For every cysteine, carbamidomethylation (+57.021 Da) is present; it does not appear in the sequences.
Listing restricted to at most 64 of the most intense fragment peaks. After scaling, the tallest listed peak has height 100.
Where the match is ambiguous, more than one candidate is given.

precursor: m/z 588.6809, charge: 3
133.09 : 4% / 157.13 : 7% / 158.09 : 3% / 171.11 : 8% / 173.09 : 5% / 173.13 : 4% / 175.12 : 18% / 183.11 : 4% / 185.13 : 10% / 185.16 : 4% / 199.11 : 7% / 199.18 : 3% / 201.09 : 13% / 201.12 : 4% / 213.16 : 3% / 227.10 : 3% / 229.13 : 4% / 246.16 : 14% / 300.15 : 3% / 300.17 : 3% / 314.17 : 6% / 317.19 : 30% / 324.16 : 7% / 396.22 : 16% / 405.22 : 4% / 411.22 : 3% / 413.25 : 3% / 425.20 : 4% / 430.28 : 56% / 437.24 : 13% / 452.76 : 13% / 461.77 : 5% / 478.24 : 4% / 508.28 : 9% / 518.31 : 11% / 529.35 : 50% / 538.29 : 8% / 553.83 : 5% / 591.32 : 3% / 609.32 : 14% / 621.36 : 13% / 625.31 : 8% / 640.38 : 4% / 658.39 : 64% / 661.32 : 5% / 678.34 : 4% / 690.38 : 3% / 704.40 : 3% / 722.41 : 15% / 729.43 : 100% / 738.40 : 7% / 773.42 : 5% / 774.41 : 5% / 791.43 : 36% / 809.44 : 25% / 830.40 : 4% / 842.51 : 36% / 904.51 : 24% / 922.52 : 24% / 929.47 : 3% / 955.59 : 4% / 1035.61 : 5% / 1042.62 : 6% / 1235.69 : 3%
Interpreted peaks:
157.13  IA-CO internal
158.09  y1-NH3
171.11  a2
173.09  AE-CO internal
173.13  IS-CO internal
175.12  y1
183.11  IS-H2O internal
185.13  IA internal
185.16  VI-CO internal
199.11  b2
201.09  AE internal
201.12  IS internal
213.16  VI internal
227.10  PE internal
229.13  y2-NH3
246.16  y2
300.15  AEV internal
300.17  y3-NH3
314.17  EIA internal
317.19  y3
324.16  PPE internal
411.22  PEIA internal
413.25  y4-NH3
425.20  b4
430.28  y4
437.24  PPEI internal
508.28  PPEIA internal
529.35  y5
538.29  b5
591.32  b6-H2O
609.32  b6
621.36  PPEIAI internal
640.38  y6-H2O
658.39  y6
704.40  b7-H2O
722.41  b7
729.43  y7
791.43  b8-H2O
809.44  b8
842.51  y8
904.51  b9-H2O
922.52  b9
955.59  y9
1035.61  b10
1042.62  y10
1235.69  b12
Shortlist:
1. TPPEIAISILAEVIAAR [0.99]
Modifications: none
Molecular formula: C80H138N20O24
Share of listed intensity explained: 86%
Bond coverage: 14 of 16
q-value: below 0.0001
Source protein: Xanthine and CO dehydrogenase, maturation factor (coxF, Q0KEI8)
Position in protein: 294-310

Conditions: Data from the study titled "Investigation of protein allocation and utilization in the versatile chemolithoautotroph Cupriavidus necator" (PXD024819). The specimen is from Cupriavidus necator H16. Recorded for this sample: strain: H16 (DSM 428); genome: GCA_000009285.2; material: whole cells; setting: chemostat steady state; medium: minimal medium, ammonium limitation (fructose carbon source); dilution rate: 0.20 per hour. The protease used was trypsin. Spectra were recorded on Q Exactive HF using HCD fragmentation.